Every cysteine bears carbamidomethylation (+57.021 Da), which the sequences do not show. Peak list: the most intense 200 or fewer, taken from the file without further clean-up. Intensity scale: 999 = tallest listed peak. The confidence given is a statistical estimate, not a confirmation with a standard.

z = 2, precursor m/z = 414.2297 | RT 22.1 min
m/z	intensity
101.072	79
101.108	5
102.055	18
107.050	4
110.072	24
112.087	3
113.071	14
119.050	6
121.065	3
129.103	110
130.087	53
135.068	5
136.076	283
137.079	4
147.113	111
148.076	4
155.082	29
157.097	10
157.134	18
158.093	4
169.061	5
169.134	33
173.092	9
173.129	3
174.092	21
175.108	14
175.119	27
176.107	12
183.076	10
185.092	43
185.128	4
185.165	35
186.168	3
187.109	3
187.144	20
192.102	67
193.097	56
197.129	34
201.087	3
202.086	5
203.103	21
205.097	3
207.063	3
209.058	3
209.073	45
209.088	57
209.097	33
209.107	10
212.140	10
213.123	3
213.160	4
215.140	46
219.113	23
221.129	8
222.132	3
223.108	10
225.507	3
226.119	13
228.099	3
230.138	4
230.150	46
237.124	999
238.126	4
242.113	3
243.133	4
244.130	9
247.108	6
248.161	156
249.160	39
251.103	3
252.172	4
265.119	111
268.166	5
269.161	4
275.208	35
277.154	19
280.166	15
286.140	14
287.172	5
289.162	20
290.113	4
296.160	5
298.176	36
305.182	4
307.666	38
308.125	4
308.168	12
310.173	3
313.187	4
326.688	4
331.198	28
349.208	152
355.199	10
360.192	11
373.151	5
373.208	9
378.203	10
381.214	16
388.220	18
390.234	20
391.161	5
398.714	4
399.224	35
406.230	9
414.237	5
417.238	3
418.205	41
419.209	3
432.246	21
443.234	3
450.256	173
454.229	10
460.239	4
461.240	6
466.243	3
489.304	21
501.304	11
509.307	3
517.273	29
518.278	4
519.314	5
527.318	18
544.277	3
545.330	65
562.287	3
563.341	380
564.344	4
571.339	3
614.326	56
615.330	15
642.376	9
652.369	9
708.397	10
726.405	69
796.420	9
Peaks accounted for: 147.113 y1; 248.161 y2; 349.208 y3; 450.256 y4; 563.341 y5; 726.405 y6; 265.119 b2; 378.203 b3; 129.103 y1-H2O; 130.087 y1-NH3; 230.150 y2-H2O; 331.198 y3-H2O; 432.246 y4-H2O; 545.330 y5-H2O; 708.397 y6-H2O; 247.108 b2-H2O; 360.192 b3-H2O; 461.240 b4-H2O; 562.287 b5-H2O; 237.124 a2; 175.108 int. TT-CO; 185.092 int. TT-H2O; 187.144 int. LT-CO; 197.129 int. LT-H2O; 203.103 int. TT; 215.140 int. LT; 249.160 int. YL-CO; 277.154 int. YL; 417.238 int. LTTT; 101.108 immonium K; 136.076 immonium Y; 137.079 immonium Y isotope; 238.126 a2 isotope; 564.344 y5 isotope
Call: TYLTTTK
Posterior probability: 99%
Mods: none | Elemental formula: C37H62N8O13 | Mass error: +1.5 ppm | Matched intensity: 69% | Bonds covered: 6 of 6 | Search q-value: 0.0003 | Observed mass: 826.445 Da | Order taken from the database: none
Probable second peptide in the scan: EAIEGSYVDKK, charge 3, m/z 413.55; its peaks: 201.087 b2; 275.208 y2; 390.234 y3; 489.304 y4; 652.369 y5; 796.420 y7

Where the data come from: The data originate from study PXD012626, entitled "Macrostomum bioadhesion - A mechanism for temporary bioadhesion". The sample was obtained from Macrostomum lignano. The sample: strain: DV1; material: tail tissue; extract: deglycosylated. The peptides result from digestion with trypsin. The fragmentation method was HCD, and the measurements were made on Q Exactive.